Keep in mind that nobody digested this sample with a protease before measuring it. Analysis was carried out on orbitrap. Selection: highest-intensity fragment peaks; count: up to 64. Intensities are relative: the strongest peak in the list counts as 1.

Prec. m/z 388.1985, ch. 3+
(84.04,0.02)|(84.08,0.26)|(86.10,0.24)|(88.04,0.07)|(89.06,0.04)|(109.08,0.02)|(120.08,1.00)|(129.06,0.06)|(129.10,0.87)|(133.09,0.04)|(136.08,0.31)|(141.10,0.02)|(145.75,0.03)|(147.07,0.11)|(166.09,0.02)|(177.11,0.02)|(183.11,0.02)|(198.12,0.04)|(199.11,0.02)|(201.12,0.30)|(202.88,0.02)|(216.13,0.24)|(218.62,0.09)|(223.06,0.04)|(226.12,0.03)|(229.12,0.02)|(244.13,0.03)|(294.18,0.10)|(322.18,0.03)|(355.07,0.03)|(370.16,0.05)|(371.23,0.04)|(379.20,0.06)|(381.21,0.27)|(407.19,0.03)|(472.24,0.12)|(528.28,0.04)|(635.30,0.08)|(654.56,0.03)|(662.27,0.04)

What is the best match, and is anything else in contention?
* DLKDYFSKF 99%

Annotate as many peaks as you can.
mz,ion
84.08,immonium K-NH3
86.10,immonium L/I
88.04,a1
120.08,immonium F
136.08,immonium Y
166.09,y1
198.12,internal-SK-H2O
201.12,a2
216.13,internal-SK
229.12,b2
244.13,internal-KD
294.18,y2
381.21,y3
407.19,internal-KDY
472.24,b4
528.28,y4
635.30,b5